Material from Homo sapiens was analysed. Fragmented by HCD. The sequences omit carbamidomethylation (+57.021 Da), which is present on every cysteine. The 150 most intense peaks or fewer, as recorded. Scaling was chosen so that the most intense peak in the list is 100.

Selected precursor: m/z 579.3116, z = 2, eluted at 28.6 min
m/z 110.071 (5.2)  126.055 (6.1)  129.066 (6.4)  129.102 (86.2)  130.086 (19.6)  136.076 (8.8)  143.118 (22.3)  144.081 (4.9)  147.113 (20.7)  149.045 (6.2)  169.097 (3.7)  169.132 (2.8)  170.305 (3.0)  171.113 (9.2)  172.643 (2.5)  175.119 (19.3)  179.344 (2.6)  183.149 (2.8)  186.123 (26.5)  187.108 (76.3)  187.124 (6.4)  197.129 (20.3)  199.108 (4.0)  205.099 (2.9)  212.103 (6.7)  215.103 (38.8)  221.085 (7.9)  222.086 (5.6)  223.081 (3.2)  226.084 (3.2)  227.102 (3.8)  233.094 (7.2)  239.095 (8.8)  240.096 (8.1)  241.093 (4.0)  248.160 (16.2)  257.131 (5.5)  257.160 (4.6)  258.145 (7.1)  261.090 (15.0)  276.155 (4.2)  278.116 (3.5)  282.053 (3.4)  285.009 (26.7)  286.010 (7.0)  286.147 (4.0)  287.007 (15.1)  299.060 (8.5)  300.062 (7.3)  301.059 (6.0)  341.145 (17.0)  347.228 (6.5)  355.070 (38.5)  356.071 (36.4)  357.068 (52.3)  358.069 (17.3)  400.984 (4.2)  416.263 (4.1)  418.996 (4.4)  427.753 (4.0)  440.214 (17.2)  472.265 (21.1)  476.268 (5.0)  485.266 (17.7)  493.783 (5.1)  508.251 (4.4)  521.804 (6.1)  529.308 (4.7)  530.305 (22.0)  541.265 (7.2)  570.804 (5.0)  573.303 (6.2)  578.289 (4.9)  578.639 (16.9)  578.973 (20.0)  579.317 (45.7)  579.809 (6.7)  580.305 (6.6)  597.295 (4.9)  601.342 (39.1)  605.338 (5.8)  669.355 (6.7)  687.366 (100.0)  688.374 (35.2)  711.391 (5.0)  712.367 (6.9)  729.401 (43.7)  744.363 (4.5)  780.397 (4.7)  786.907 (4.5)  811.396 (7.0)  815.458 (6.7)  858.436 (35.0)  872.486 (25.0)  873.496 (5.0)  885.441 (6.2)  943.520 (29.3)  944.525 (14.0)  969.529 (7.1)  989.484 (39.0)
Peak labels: 129.102 y1-H2O; 130.086 y1-NH3; 147.113 y1; 187.108 a2; 215.103 b2; 248.160 y2; 257.160 int. AGK; 258.145 a3; 341.145 int. PNE; 347.228 y3; 440.214 int. PNEV; 472.265 y9^2+; 476.268 y4; 521.804 y10^2+; 541.265 int. PNEVT; 570.804 p-NH3^2+; 669.355 y6-H2O; 687.366 y6; 688.374 y6 13C; 811.396 b8; 815.458 y7; 872.486 y8; 873.496 y8 13C; 943.520 y9; 944.525 y9 13C
Proposed peptide: DVAGKPNEVTK, confident
Theoretical neutral mass: 1156.6088 Da | Cleavages seen: 9 of 10 | Organism: Homo sapiens | Stretches of unproven order: P6-N7